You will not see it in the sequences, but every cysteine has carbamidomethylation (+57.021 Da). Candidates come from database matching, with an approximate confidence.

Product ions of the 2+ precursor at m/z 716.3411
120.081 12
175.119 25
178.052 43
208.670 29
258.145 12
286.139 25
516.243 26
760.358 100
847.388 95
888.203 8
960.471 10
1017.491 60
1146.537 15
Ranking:
1) DGLEGLSPFPEDR	0.99
Molecular formula: C62H94N16O23
Calculated monoisotopic mass: 1430.6678 Da
Share of listed intensity explained: 83%
Bonds covered: 7 of 12
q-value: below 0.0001
Protein: 6-deoxyerythronolide-B synthase (RAM_03175, A0A9R0NRA2)
Measured neutral mass: 1430.668 Da
Stretches of unproven order: D1-L3, P8-F9, P10-D12
Ion assignments:
120.081 → imm F
175.119 → y1
258.145 → a3
286.139 → b3
516.243 → y4
760.358 → y6
847.388 → y7
960.471 → y8
1017.491 → y9
1146.537 → y10

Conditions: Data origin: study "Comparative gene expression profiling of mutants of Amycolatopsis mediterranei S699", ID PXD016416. Sample: Amycolatopsis mediterranei S699. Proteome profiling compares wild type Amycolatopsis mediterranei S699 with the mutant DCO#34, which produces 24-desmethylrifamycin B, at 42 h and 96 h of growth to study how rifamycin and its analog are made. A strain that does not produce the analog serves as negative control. Sample conditions: material: cells. Digestion: trypsin. Acquisition was done on Q Exactive.